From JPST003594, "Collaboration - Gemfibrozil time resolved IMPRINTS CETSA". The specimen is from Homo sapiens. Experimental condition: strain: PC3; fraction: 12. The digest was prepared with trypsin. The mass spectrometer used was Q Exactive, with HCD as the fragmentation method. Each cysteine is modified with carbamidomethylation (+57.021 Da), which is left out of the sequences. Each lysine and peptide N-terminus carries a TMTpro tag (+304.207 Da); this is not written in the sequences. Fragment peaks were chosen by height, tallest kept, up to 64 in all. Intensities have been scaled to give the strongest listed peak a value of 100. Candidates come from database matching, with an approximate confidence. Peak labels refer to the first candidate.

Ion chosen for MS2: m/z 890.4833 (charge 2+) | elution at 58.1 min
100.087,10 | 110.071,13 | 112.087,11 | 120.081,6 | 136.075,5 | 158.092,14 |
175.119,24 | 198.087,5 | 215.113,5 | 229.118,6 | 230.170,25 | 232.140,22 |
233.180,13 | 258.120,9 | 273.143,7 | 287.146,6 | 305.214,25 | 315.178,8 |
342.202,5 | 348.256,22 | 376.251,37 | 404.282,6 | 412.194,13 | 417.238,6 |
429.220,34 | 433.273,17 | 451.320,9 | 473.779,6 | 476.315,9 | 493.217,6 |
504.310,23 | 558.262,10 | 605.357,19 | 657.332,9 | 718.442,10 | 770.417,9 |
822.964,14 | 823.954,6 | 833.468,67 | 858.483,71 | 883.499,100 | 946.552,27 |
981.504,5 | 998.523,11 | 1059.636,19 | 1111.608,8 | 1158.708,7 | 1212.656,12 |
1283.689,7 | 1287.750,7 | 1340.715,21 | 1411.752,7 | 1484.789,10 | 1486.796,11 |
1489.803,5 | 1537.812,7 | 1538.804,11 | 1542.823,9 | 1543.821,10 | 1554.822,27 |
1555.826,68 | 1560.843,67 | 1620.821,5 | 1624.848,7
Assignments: y1 +R at 175.12 | y2 +G at 232.14 | y4 +NM[Oxidation] at 493.22 | b1 +A at 376.25 | b2 +G at 433.27 | b3 +A at 504.31 | b4 +T at 605.36 | b5 +L at 718.44 | b6 +D at 833.47 | b7 +L at 946.55 | b8 +L at 1059.64 | b9 +V at 1158.71 | b10 +E at 1287.75 | y1-17 at 158.09 | y2-17 at 215.11 | y3-64 at 315.18 | y4-64 at 429.22 | y5-64 at 558.26 | y6-64 at 657.33 | y7-64 at 770.42 | y8-64 at 883.50 | y9-64 at 998.52 | y10-64 at 1111.61 | y11-64 at 1212.66 | y12-64 at 1283.69 | y13-64 at 1340.72 | a1 at 348.26 | a3 at 476.32 | parent-64^2 at 858.48 | internal-LDL at 342.20 | R-17 immonium at 112.09 | cleaved tag at 305.21
Top hit: AGATLDLLVENM[Oxidation]GR, 99%
Modified residues: oxidation on M12
Monoisotopic mass: 1778.9521 Da
Precursor error: -0.0 ppm
Cleavages seen: 12 of 13
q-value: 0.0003